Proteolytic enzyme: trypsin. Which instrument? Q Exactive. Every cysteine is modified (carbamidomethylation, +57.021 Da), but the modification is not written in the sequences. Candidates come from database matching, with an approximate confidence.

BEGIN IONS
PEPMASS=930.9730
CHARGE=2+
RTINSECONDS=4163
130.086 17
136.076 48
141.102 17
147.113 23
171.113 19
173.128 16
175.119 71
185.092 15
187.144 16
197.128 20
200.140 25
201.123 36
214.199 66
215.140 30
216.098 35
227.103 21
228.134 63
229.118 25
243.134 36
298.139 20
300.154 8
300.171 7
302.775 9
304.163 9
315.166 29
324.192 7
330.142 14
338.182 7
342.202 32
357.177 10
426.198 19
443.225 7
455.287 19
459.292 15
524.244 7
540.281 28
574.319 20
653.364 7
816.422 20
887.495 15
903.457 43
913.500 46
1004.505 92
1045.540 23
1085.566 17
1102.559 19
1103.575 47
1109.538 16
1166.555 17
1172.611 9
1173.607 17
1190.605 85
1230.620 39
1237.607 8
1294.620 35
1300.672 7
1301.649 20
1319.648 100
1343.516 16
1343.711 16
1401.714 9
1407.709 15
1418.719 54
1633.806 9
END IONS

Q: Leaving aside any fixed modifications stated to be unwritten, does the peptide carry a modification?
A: No, none to report.

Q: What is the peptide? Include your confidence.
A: LNSQVESVTSYITTYR (0.99)

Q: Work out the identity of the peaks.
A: 1319.65 [y11]; 1004.51 [y8]; 1190.61 [y10]; 175.12 [y1]; 228.13 [b2]; 1418.72 [y12]; 136.08 [Imm-Y]; 1103.58 [y9]; 903.46 [y7]; 201.12 [internal VT]; 216.10 [internal SQ]; 215.14 [internal IT]; 315.17 [b3]; 540.28 [y4]; 200.14 [a2]; 229.12 [internal VE]; 1301.65 [y11-H2O]; 816.42 [y6]; 298.14 [b3-NH3]; 197.13 [internal IT-H2O]; 426.20 [b4-NH3]; 1085.57 [y9-H2O]; 173.13 [internal VT-CO]; 187.14 [internal IT-CO]; 330.14 [internal NSQ]; 357.18 [internal QVE]; 1633.81 [y14]; 443.23 [b4]; 338.18 [y2]; 653.36 [y5]